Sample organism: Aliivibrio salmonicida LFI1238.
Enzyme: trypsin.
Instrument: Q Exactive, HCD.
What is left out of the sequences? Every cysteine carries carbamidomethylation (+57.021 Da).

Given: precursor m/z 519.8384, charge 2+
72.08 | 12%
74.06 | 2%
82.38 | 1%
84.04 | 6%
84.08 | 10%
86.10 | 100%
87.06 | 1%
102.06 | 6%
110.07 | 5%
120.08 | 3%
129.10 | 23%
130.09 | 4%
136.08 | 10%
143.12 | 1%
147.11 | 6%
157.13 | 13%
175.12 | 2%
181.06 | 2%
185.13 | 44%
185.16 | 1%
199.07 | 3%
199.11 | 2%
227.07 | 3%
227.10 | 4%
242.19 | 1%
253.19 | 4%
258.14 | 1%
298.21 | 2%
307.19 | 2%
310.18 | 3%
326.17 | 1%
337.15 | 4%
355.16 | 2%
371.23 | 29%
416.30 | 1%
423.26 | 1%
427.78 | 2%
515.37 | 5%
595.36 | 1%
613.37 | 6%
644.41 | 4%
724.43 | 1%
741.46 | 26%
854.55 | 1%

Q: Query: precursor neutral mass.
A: The neutral mass is 1037.662 Da, from (m/z − 1.00728) × 2.

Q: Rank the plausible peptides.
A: IAIPEVLRK
Confidence: near certain

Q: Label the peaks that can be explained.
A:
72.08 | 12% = V immonium
74.06 | 2% = unassigned
82.38 | 1% = unassigned
84.04 | 6% = E-H2O immonium
84.08 | 10% = K-NH3 immonium
86.10 | 100% = L/I immonium
87.06 | 1% = unassigned
102.06 | 6% = E immonium
110.07 | 5% = unassigned
120.08 | 3% = unassigned
129.10 | 23% = y1-H2O
130.09 | 4% = y1-NH3
136.08 | 10% = unassigned
143.12 | 1% = unassigned
147.11 | 6% = y1
157.13 | 13% = a2
175.12 | 2% = unassigned
181.06 | 2% = unassigned
185.13 | 44% = b2
185.16 | 1% = unassigned
199.07 | 3% = unassigned
199.11 | 2% = internal PE-CO
227.07 | 3% = unassigned
227.10 | 4% = internal PE
242.19 | 1% = unassigned
253.19 | 4% = unassigned
258.14 | 1% = unassigned
298.21 | 2% = b3
307.19 | 2% = unassigned
310.18 | 3% = unassigned
326.17 | 1% = internal PEV
337.15 | 4% = unassigned
355.16 | 2% = unassigned
371.23 | 29% = y6^2
416.30 | 1% = y3
423.26 | 1% = unassigned
427.78 | 2% = y7^2
515.37 | 5% = y4
595.36 | 1% = internal PEVLR
613.37 | 6% = unassigned
644.41 | 4% = y5
724.43 | 1% = y6-NH3
741.46 | 26% = y6
854.55 | 1% = y7

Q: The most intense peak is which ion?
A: The signal at m/z 86.10 corresponds to L/I immonium, namely the immonium ion of leucine or isoleucine.

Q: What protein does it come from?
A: Serine--tRNA ligase (serS, B6ENN5), residues 418 to 426.